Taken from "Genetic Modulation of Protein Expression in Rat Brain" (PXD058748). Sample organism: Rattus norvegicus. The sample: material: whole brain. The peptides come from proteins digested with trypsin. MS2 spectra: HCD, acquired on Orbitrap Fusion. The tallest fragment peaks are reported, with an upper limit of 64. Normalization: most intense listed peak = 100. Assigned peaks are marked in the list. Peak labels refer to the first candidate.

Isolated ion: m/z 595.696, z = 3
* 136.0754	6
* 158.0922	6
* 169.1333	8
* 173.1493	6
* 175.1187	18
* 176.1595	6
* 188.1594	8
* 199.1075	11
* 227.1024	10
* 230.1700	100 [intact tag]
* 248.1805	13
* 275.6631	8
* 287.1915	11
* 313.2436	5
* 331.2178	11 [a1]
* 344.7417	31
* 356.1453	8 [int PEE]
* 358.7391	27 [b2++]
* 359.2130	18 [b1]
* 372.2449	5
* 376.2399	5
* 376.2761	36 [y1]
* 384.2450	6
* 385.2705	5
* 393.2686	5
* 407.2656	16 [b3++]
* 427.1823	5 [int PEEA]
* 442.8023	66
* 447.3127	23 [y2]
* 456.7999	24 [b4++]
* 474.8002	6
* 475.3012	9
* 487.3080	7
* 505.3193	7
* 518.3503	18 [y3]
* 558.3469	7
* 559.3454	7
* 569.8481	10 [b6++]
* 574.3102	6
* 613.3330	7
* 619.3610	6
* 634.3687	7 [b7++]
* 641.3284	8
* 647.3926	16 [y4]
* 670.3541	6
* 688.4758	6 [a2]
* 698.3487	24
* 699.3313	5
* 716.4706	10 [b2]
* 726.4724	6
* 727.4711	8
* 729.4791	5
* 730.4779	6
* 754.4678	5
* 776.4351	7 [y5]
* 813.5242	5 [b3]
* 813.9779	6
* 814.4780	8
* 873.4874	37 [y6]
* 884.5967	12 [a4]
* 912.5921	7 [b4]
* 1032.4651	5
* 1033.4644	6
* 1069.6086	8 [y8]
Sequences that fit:
1. [+229.1629]-EK[+229.1629]PVPEEAAK[+229.1629], 99%
Modifications: a TMT 6/10/11-plex tag on the N-terminus, a TMT 6/10/11-plex tag on K2 and a TMT 6/10/11-plex tag on K10; Explained intensity: 51%; Protein match: Ras homolog family member U (Rhou, A0A8I6AMY1); Position in protein: 183-192; Protein's organism: Rattus norvegicus; Precursor neutral mass: 1784.066 Da; Order not fixed by the main ion series: none